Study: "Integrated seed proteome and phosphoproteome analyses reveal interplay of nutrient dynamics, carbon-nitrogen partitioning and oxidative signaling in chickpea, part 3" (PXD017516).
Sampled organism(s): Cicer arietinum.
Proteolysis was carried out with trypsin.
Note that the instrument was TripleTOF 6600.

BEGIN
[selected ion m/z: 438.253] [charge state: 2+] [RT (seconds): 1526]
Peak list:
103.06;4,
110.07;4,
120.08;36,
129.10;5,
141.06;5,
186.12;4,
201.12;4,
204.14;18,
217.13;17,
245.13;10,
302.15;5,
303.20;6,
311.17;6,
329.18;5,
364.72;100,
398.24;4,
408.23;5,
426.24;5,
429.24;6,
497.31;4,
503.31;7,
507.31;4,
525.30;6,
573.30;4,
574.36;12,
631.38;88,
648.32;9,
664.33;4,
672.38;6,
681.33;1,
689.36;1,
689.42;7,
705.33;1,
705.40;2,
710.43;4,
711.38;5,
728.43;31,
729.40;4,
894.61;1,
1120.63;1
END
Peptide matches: {"FPGASLVGK": "near certain"}
Modifications: none
Molecular formula: C41H66N10O11
Calculated mass: 874.4913 Da
Share of listed intensity explained: 85%
Backbone bonds with an ion: 7 of 8
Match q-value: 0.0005
Labelled peaks: y8^2 364.72, y7 631.38, immonium F 120.08, y8 728.43, y2 204.14, a2 217.13, y6 574.36, b2 245.13, y5 503.31, y3 303.20, prec-H2O^2 429.24, b7 672.38, y1-H2O 129.10, b3 302.15, GASL internal 329.18, PGASL internal 426.24, b8-H2O 711.38, y8-H2O 710.43, y2-H2O 186.12, SL internal 201.12, b6 573.30, b8 729.40